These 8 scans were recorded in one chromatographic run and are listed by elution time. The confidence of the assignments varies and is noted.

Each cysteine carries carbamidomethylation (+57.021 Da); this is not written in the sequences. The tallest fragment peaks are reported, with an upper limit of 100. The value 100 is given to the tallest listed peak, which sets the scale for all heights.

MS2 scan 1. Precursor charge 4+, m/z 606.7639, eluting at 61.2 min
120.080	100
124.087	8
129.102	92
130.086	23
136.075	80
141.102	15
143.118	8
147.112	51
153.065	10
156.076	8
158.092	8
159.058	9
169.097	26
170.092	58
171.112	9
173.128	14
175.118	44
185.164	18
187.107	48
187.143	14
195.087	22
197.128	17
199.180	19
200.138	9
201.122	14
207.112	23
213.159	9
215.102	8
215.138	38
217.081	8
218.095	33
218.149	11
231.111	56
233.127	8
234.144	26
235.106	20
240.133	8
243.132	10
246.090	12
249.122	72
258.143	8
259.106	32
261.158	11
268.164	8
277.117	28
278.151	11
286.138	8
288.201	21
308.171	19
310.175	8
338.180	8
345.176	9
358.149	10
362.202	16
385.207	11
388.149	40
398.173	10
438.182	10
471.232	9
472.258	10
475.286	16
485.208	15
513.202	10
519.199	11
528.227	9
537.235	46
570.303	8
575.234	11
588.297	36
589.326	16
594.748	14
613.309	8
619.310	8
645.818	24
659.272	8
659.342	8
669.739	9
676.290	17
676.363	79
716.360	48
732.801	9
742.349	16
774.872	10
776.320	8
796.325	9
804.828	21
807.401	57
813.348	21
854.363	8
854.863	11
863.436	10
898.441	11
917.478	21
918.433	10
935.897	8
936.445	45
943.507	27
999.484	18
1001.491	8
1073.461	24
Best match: NMLGHYVGSFEDPYHTHCMK isolated at M+1
Estimated probability: 0.99
Share of listed intensity explained: 32% | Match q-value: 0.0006 | Protein match: Nebulin (Neb, A0A571BF58) | Residues: 671-690 | Taxon: Mus musculus
Peak labels:
147.11,y1
278.15,y2
438.18,y3
676.29,y5
813.35,y6
1073.46,y8
537.24,y8++
594.75,y9++
659.27,y10++
732.80,y11++
776.32,y12++
804.83,y13++
854.36,y14++
935.90,y15++
246.09,b2
129.10,y1-H2O
130.09,y1-NH3
796.33,y6-NH3
398.17,y6-H2O++
528.23,y8-H2O++
218.10,a2
308.17,int. LGH
358.15,int. GHY
471.23,int. LGHY
120.08,immonium F
136.08,immonium Y
854.86,y14++ iso1

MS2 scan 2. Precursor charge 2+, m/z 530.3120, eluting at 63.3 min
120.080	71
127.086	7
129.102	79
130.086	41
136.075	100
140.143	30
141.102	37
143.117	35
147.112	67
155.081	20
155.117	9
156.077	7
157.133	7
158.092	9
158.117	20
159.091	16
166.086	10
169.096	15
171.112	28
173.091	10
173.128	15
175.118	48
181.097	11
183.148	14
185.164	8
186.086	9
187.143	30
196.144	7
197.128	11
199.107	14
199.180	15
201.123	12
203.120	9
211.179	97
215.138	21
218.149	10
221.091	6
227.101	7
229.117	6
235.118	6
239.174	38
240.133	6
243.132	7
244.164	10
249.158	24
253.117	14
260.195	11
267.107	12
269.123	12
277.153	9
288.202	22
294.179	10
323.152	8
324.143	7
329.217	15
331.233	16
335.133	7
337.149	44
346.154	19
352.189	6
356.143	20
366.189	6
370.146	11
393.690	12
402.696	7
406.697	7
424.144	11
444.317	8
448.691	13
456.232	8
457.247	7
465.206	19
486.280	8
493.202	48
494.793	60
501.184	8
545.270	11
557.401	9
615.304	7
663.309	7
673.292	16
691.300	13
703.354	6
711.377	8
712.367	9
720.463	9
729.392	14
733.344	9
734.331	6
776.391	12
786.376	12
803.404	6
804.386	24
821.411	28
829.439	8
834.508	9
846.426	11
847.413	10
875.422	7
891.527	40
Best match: APGNYLIAIK
Estimated probability: 0.99
Share of listed intensity explained: 31% | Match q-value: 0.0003 | Protein match: Filamin-C (Flnc, Q8VHX6) | Residues: 2568-2577 | Taxon: Mus musculus | Specificity: one end was not made by the enzyme
Peak labels:
147.11,y1
260.20,y2
331.23,y3
444.32,y4
557.40,y5
720.46,y6
834.51,y7
891.53,y8
494.79,y9++
169.10,b2
729.39,b7
129.10,y1-H2O
130.09,y1-NH3
486.28,y9-NH3++
711.38,b7-H2O
712.37,b7-NH3
141.10,a2
269.12,int. PGN
335.13,int. GNY
545.27,int. PGNYL
136.08,immonium Y

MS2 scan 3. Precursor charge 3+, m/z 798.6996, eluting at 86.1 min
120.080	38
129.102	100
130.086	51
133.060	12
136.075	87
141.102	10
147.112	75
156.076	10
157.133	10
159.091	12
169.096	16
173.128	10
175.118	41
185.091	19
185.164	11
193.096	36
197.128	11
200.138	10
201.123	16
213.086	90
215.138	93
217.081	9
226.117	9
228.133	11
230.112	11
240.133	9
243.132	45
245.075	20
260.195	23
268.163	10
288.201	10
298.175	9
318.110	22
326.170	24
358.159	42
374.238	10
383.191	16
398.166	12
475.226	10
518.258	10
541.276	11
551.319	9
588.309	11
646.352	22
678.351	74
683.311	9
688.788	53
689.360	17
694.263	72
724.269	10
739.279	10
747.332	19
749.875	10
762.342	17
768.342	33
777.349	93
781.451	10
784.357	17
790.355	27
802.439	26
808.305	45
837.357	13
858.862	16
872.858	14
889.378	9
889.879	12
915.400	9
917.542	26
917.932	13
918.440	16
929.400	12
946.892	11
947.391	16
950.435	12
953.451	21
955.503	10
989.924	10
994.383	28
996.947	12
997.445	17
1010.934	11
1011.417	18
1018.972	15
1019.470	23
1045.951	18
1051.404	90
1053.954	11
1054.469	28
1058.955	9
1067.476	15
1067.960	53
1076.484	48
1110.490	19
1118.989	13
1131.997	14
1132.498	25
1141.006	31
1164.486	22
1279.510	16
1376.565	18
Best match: IEDMAMMTHLHEPAVLYNLK plus a calcium ion in place of two protons (+37.947 Da), site not determined
Estimated probability: 0.90
Peak labels:
147.11,y1
260.20,y2
374.24,y3
917.54,y8
917.93,y15++
953.45,y16++
1018.97,y17++
1076.48,y18++
1141.01,y19++
243.13,b2
358.16,b3
739.28,b12++
872.86,b15++
929.40,b16++
1010.93,b17++
1067.96,b18++
129.10,y1-H2O
130.09,y1-NH3
1067.48,y18-H2O++
1132.00,y19-H2O++
1132.50,y19-NH3++
1058.96,b18-H2O++
215.14,a2
268.16,int. PAV
318.11,int. DMA
136.08,immonium Y
918.44,y15++ iso1
1019.47,y17++ iso1

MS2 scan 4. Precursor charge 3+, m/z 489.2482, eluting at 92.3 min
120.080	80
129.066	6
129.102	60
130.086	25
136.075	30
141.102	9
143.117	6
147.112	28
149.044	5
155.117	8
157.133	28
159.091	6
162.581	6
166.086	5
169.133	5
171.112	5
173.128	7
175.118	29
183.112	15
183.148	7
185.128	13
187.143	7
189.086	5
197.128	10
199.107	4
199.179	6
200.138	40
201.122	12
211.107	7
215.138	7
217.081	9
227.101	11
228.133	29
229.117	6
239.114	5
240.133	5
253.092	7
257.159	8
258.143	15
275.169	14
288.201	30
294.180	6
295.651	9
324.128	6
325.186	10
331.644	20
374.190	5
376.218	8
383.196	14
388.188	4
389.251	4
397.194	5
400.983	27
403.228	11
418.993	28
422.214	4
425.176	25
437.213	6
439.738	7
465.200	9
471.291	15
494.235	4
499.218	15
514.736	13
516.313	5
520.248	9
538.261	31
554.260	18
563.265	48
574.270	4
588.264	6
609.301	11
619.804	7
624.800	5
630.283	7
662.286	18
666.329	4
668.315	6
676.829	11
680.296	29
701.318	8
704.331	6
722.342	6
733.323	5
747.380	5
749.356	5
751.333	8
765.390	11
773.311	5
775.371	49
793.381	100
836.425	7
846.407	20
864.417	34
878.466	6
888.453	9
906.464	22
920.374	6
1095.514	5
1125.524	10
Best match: INIPADMVSVVAAK with a calcium ion in place of two protons (+37.947 Da); the site is not settled
Estimated probability: 0.40
Peak labels:
147.11,y1
514.74,y10++
1125.52,y11
563.27,y11++
619.80,y12++
676.83,y13++
228.13,b2
129.10,y1-H2O
130.09,y1-NH3
201.12,y2-NH3
554.26,y11-H2O++
668.32,y13-NH3++
211.11,b2-NH3
200.14,a2

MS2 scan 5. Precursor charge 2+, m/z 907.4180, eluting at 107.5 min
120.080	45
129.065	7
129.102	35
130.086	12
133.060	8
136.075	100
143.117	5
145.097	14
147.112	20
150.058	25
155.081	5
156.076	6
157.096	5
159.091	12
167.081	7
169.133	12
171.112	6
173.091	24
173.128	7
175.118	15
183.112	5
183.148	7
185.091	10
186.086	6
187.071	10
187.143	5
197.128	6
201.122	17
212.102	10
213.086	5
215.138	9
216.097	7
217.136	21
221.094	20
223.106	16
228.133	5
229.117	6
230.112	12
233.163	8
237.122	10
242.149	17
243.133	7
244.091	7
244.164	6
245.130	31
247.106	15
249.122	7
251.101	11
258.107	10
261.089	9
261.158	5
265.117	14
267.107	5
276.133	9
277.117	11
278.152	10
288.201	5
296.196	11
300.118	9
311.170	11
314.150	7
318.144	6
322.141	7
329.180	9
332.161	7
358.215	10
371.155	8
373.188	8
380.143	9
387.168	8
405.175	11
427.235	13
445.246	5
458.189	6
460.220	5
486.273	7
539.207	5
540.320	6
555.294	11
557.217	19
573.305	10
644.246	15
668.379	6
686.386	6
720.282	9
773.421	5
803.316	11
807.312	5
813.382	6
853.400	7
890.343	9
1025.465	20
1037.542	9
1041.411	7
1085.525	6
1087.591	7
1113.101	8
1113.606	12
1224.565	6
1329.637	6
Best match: LMLQSISPSDAGEYTAM
Estimated probability: 0.99
Share of listed intensity explained: 32% | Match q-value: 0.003 | Protein match: Titin (Ttn, A2ASS6) | Residues: 2857-2873 | Taxon: Mus musculus | Specificity: one end was not made by the enzyme
Peak labels:
150.06,y1
221.09,y2
322.14,y3
1041.41,y10
245.13,b2
358.22,b3
486.27,b4
573.31,b5
686.39,b6
773.42,b7
1329.64,b13
555.29,b5-H2O
668.38,b6-H2O
217.14,a2
244.09,int. DAG
258.11,int. AGE
300.12,int. PSD
311.17,int. LQS-H2O
329.18,int. LQS
371.16,int. PSDA
373.19,int. MLQ
460.22,int. MLQS
557.22,int. PSDAGE
136.08,immonium Y

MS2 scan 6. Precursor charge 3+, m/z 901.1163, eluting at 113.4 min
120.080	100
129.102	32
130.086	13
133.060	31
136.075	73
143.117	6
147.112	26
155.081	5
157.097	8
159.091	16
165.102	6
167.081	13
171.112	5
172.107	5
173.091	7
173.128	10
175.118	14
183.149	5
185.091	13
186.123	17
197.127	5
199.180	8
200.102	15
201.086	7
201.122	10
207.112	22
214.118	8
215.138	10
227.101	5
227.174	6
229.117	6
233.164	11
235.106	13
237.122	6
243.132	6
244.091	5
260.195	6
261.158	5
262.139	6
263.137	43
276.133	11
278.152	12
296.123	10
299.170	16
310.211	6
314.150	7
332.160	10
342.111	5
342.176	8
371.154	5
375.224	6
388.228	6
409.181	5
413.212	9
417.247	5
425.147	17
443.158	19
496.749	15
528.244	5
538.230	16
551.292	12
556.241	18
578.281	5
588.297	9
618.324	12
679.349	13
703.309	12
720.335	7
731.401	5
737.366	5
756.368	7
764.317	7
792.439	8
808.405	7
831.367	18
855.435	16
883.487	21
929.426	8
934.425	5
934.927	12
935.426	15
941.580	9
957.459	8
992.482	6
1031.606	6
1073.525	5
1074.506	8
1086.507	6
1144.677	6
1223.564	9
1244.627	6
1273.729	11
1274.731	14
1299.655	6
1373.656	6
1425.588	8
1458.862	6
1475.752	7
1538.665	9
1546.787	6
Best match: AEAHFSLVHYAGTVD[Dehydrated]YNIIGWLDK
Estimated probability: 0.50
Other candidates: AEAHFSLVHYAGT[Dehydrated]VDYNIIGWLDK (0.35)
Protein match: Myosin-4 (Myh4, Q5SX39) | Residues: 576-599 | Taxon: Mus musculus
Peak labels (best match):
147.11,y1
262.14,y2
375.22,y3
618.32,y5
731.40,y6
1475.75,y13
1546.79,y14
201.09,b2
409.18,b4
556.24,b5
756.37,b7
855.44,b8
992.48,b9
496.75,b9++
578.28,b10++
929.43,b17++
129.10,y1-H2O
130.09,y1-NH3
1299.66,y11-H2O
173.09,a2
120.08,immonium F
136.08,immonium Y
159.09,immonium W

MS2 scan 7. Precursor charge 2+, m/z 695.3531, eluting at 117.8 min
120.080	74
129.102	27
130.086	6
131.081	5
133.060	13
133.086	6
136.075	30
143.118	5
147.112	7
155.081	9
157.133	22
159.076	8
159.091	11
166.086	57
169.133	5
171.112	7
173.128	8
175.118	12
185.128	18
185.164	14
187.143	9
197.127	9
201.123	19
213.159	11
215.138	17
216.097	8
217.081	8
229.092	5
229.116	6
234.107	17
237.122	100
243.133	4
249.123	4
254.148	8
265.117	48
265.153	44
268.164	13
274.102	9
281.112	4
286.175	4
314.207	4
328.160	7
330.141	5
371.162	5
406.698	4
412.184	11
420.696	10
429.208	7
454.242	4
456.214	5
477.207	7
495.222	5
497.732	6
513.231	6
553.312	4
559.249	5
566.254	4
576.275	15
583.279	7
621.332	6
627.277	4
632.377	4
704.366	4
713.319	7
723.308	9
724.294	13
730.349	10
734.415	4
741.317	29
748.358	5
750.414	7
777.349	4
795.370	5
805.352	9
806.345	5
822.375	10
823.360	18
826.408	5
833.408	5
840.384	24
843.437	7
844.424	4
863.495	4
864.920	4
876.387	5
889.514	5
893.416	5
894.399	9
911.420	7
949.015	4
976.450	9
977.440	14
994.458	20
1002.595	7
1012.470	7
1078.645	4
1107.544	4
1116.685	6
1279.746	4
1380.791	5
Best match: TYFTNNVATLVF
Estimated probability: 0.99
Share of listed intensity explained: 60% | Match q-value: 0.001 | Protein match: Titin (Ttn, A2ASS6) | Residues: 7015-7026 | Taxon: Mus musculus | Specificity: one end was not made by the enzyme
Peak labels:
166.09,y1
265.15,y2
265.12,b2
412.18,b3
513.23,b4
627.28,b5
741.32,b6
840.38,b7
911.42,b8
1012.47,b9
495.22,b4-H2O
723.31,b6-H2O
724.29,b6-NH3
822.38,b7-H2O
823.36,b7-NH3
893.42,b8-H2O
894.40,b8-NH3
994.46,b9-H2O
1107.54,b10-H2O
237.12,a2
713.32,a6
143.12,int. VA-CO
171.11,int. VA
185.16,int. LV-CO
187.14,int. TL-CO
197.13,int. TL-H2O
213.16,int. LV
215.14,int. TL
216.10,int. TN
229.09,int. NN
249.12,int. FT
268.16,int. ATL-H2O
286.18,int. ATL
314.21,int. TLV
328.16,int. NNV
330.14,int. TNN
429.21,int. TNNV
477.21,int. FTNN
120.08,immonium F
136.08,immonium Y

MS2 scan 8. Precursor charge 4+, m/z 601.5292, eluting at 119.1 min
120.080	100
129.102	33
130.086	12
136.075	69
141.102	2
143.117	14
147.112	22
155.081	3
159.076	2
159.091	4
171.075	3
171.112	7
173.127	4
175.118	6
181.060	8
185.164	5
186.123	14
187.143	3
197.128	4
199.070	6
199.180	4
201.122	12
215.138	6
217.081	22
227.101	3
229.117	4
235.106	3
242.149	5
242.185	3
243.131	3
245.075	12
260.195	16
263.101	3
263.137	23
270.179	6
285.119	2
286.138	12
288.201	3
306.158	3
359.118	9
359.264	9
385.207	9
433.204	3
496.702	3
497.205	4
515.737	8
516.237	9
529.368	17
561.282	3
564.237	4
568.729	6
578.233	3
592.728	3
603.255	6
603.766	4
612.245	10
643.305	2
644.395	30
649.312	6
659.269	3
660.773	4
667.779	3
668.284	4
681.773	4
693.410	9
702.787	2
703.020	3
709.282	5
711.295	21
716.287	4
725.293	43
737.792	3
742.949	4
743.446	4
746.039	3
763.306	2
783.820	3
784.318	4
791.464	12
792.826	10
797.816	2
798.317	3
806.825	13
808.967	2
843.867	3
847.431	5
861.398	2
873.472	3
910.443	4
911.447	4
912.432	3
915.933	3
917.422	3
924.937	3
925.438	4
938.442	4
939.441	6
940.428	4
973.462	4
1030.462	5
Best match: DENVPPTVEFGPEYFDGLVIK plus a calcium ion in place of two protons (+37.947 Da), site not determined
Estimated probability: 0.90
Protein match: Titin (Ttn, A2ASS6) | Residues: 29740-29760 | Taxon: Mus musculus
Peak labels:
147.11,y1
260.20,y2
359.26,y3
529.37,y5
644.40,y6
791.46,y7
924.94,y16++
973.46,y17++
245.08,b2
359.12,b3
129.10,y1-H2O
130.09,y1-NH3
242.19,y2-H2O
915.93,y16-H2O++
217.08,a2
143.12,int. GL-CO
155.08,int. GP
171.11,int. GL
173.13,int. TV-CO
197.13,int. VP
201.12,int. TV
227.10,int. PE
235.11,int. FD-CO
263.10,int. FD
270.18,int. GLV
286.14,int. DGL
385.21,int. DGLV
433.20,int. FDGL
709.28,int. PPTVE[Cation:Ca]F
120.08,immonium F
136.08,immonium Y
925.44,y16++ iso1

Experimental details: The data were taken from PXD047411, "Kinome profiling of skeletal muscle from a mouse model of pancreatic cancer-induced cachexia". Species: Mus musculus. Quadriceps lysate (1 mg protein) enriched on multiplexed kinase inhibitor beads, then reduced, alkylated and digested with trypsin; C18 cleanup; nanoLC C18 120-min gradient; Orbitrap data-dependent acquisition with HCD. Digestion enzyme: trypsin. Instrument: Q Exactive HF; fragmentation: HCD.